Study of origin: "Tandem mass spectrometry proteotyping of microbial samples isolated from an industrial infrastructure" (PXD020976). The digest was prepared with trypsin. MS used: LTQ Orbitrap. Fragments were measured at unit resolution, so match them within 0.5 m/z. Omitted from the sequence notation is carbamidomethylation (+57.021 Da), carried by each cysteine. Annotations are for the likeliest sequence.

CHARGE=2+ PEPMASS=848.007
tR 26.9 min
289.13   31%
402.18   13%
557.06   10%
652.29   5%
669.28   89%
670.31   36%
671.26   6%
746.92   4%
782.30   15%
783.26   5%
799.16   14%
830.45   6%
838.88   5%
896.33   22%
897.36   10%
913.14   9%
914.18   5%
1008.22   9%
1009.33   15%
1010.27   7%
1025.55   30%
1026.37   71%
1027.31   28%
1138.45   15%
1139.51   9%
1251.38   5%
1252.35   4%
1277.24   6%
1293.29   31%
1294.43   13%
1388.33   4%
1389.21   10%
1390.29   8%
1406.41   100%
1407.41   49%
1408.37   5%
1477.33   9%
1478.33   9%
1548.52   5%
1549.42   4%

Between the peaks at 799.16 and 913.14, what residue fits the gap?
Observed difference: 113.98. Matching residue: asparagine (N). Residue mass: 114.04.

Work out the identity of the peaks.
m/z 289.13: y_3
m/z 402.18: y_4
m/z 669.28: y_7
m/z 896.33: y_9
m/z 1025.55: y_10
m/z 1138.45: y_11
m/z 1251.38: y_12
m/z 746.92: y_14²⁺
m/z 557.06: b_5
m/z 799.16: b_7
m/z 913.14: b_8
m/z 1026.37: b_9
m/z 1293.29: b_12
m/z 1406.41: b_13
m/z 1548.52: b_15
m/z 1009.33: b_9-NH3
m/z 782.30: y_8 or b_7-NH3
m/z 1008.22: b_9-H2O or y_10-NH3
m/z 838.88: prec-H2O²⁺
m/z 897.36: y_9 13C
m/z 914.18: b_8 13C
m/z 1010.27: b_9-NH3 13C
m/z 1027.31: b_9 13C
m/z 1139.51: y_11 13C
m/z 1252.35: y_12 13C
m/z 1294.43: b_12 13C
m/z 1407.41: b_13 13C
m/z 1549.42: b_15 13C

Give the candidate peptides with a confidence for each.
TTQIILENLPGLIAAK - 99%

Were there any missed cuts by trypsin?
None were missed.